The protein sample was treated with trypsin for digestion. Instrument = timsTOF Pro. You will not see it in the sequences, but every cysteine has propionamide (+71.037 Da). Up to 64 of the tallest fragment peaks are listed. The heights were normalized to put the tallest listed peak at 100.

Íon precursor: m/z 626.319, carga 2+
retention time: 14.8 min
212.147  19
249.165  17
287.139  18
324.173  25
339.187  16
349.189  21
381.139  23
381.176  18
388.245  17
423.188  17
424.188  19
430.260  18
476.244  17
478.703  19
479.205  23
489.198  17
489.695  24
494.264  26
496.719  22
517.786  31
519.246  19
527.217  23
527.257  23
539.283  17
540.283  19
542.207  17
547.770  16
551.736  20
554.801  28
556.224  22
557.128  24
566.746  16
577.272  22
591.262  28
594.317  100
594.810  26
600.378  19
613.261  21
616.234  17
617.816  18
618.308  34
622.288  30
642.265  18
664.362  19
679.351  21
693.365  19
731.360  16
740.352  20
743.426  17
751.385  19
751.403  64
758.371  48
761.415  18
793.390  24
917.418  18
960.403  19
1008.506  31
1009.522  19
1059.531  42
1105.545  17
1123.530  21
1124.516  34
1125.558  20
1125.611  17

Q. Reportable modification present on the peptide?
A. Reportable modification: yes; oxidation on M9.

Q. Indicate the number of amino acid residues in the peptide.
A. 11 residues in total.

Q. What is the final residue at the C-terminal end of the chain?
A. That is lysine (K).

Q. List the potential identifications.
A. {"KDEQSAVSM[Oxidation]LK": 0.99}

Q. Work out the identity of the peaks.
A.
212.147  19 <?>
249.165  17 <?>
287.139  18 <?>
324.173  25 <y(6)-NH3(2+)>
339.187  16 <?>
349.189  21 <?>
381.139  23 <?>
381.176  18 <?>
388.245  17 <?>
423.188  17 <?>
424.188  19 <?>
430.260  18 <?>
476.244  17 <?>
478.703  19 <?>
479.205  23 <?>
489.198  17 <?>
489.695  24 <?>
494.264  26 <y(4)>
496.719  22 <b(9)(2+)>
517.786  31 <?>
519.246  19 <?>
527.217  23 <?>
527.257  23 <?>
539.283  17 <?>
540.283  19 <?>
542.207  17 <?>
547.770  16 <?>
551.736  20 <?>
554.801  28 <?>
556.224  22 <?>
557.128  24 <?>
566.746  16 <?>
577.272  22 <?>
591.262  28 <?>
594.317  100 <precursor-CH4SO(2+)>
594.810  26 <?>
600.378  19 <?>
613.261  21 <?>
616.234  17 <?>
617.816  18 <?>
618.308  34 <?>
622.288  30 <?>
642.265  18 <b(6)-NH3>
664.362  19 <y(6)>
679.351  21 <?>
693.365  19 <?>
731.360  16 <?>
740.352  20 <b(7)-H2O>
743.426  17 <?>
751.385  19 <?>
751.403  64 <y(7)>
758.371  48 <b(7)>
761.415  18 <?>
793.390  24 <?>
917.418  18 <?>
960.403  19 <?>
1008.506  31 <y(9)>
1009.522  19 <?>
1059.531  42 <y(10)-CH4SO>
1105.545  17 <?>
1123.530  21 <y(10)>
1124.516  34 <?>
1125.558  20 <?>
1125.611  17 <?>

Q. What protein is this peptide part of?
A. Spectrin beta chain, non-erythrocytic 1 (SPTBN1, Q01082), residues 1622 to 1632.